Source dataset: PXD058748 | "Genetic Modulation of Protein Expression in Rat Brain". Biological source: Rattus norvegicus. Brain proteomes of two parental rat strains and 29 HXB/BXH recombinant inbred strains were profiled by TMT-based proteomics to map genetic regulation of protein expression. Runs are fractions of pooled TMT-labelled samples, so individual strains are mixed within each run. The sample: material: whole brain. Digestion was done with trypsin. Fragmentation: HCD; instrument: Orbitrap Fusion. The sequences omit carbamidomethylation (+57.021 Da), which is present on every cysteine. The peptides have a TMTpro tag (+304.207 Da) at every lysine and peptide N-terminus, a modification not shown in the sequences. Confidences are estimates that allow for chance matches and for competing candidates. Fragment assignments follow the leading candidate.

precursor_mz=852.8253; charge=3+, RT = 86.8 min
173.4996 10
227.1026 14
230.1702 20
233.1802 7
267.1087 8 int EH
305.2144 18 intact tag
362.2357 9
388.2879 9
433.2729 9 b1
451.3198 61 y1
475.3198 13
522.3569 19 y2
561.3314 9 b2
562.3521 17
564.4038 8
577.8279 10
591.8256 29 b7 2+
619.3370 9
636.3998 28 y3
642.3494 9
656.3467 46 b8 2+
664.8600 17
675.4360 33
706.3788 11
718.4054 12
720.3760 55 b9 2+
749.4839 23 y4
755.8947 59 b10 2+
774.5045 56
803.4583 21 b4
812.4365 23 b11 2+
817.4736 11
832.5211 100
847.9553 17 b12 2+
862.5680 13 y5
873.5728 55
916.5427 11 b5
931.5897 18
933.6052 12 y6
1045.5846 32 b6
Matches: {"QQLELEHEQALAILNAK": "99%"}
Modified residues: only the fixed ones
Formula: C101[13C]14H192N26[15N]4O34
Cleavages seen: 15 of 16
Protein: RIMS-binding protein 2 (Rimbp2, Q9JIR1)
Organism: Rattus norvegicus
Residues the ladder does not order: L3-E4